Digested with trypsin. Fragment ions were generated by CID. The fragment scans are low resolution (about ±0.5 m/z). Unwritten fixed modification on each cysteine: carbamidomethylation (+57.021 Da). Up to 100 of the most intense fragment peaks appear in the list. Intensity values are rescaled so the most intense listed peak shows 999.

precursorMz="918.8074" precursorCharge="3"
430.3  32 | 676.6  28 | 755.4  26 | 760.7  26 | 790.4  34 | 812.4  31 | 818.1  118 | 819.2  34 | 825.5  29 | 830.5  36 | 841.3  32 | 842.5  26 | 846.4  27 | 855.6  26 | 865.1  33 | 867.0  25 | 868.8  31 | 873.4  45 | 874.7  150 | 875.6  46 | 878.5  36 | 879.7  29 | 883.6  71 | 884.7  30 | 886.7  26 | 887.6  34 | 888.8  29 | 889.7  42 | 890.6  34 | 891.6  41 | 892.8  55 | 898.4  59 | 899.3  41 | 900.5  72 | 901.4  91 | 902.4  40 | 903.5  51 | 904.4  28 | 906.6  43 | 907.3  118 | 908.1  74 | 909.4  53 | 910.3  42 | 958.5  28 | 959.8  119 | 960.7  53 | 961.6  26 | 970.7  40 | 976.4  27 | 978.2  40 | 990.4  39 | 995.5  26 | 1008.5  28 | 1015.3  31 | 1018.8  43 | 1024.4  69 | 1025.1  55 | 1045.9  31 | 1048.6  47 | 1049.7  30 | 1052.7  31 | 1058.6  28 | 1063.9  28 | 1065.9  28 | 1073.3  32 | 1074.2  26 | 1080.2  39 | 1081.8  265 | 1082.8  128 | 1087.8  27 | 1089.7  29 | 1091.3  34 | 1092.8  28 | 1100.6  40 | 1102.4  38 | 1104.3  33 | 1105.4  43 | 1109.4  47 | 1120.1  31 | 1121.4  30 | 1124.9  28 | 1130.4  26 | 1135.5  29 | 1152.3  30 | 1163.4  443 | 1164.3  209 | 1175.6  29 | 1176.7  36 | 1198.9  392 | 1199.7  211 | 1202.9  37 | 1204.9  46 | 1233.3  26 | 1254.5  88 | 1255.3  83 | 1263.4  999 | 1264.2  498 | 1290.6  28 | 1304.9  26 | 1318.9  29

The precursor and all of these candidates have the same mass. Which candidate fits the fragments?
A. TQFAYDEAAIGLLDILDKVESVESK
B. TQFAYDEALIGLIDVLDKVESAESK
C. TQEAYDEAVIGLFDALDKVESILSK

Candidate C.

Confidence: firm
Annotation:
430.3  b4+
818.1  y15++
874.7  y16++
903.5  y8+
904.4  y8+ isotope
959.8  y18++
1081.8  y20++
1163.4  y21++
1198.9  y22++
1254.5  y23-H2O++ or y23-NH3++
1263.4  y23++
1290.6  b12+